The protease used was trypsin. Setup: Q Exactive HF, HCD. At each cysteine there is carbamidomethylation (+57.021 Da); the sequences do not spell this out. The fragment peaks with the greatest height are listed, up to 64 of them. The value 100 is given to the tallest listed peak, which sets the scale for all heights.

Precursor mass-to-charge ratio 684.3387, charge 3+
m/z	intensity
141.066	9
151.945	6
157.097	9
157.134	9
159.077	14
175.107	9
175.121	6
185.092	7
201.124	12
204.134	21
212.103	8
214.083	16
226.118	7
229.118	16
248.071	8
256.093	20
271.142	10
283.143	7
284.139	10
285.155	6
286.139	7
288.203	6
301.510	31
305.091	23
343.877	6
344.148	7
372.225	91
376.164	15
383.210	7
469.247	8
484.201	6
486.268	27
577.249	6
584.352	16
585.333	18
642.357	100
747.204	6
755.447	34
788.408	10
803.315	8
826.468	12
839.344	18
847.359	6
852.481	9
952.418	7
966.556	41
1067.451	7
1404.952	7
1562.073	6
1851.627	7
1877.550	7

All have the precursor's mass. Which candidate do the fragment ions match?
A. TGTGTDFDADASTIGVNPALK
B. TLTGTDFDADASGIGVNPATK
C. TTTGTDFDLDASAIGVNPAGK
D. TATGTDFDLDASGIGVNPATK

Candidate C, TTTGTDFDLDASAIGVNPAGK. The number of matched b and y ions is 1 for A, 0 for B, 11 for C and 0 for D.

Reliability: 0.99
Interpreted peaks:
internal TG-H2O	141.066
internal GV	157.097
internal TG	159.077
a2	175.107
b2-H2O	185.092
internal DL-CO	201.124
y2	204.134
internal NP	212.103
internal PAG	226.118
internal DL	229.118
internal GVN	271.142
b3-H2O	286.139
internal DLD	344.148
y4	372.225
y5-NH3	469.247
y5	486.268
b6	577.249
y6	585.333
y7	642.357
y8	755.447
y9	826.468
b8	839.344
b9	952.418
y11-H2O	966.556
b10	1067.451